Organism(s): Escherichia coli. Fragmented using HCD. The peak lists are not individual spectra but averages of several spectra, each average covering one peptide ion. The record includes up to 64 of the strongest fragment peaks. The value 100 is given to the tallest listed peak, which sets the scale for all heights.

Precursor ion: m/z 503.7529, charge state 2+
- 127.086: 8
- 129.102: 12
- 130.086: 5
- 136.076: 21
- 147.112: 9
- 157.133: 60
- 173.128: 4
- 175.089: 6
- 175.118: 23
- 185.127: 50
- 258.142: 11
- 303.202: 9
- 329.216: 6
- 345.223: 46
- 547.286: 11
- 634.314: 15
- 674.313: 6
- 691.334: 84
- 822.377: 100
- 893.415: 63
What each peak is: y1 +R (175.118) | y3 +GL (345.223) | y5 +SD (547.286) | y6 +S (634.314) | y7 +G (691.334) | y8 +M (822.377) | y9 +A (893.415) | b2 +IA (185.127) | y7-NH3 (674.313) | a2 (157.133)
Peptide: IAMGSSDGLR, almost certain, 99%
Molecular formula: C40H71N13O15S
Calculated monoisotopic mass: 1005.4913 Da
Intensity explained: 83%
Bond coverage: 7 of 9